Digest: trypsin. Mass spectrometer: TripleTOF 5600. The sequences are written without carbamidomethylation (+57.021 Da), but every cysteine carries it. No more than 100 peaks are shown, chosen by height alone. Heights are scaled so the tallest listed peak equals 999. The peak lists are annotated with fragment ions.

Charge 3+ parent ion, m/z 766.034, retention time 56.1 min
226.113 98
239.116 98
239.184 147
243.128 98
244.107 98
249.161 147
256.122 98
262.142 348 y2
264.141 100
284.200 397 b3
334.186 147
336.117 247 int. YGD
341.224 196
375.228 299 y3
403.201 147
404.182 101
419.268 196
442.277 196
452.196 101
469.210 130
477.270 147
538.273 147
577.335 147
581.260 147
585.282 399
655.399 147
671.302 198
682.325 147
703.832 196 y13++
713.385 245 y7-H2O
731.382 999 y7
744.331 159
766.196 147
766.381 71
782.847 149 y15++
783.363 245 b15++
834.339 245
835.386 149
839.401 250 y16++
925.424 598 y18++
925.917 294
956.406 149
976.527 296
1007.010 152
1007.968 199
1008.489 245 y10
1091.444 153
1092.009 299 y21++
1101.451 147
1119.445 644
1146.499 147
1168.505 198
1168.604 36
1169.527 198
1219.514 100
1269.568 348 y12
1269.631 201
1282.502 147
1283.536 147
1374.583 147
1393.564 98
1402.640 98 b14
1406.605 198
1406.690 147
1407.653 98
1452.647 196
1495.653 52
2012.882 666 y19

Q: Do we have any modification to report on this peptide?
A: No modifications to list.

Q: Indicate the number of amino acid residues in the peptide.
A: The peptide is 22 residues long.

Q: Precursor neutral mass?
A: Neutral mass = 3 × (m/z − 1.00728) = 2295.080 Da.

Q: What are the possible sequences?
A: LGIYGDLGTHTCGGYPGTTLDK [very strong, 99%]

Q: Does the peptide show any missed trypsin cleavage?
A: Missed sites: 0.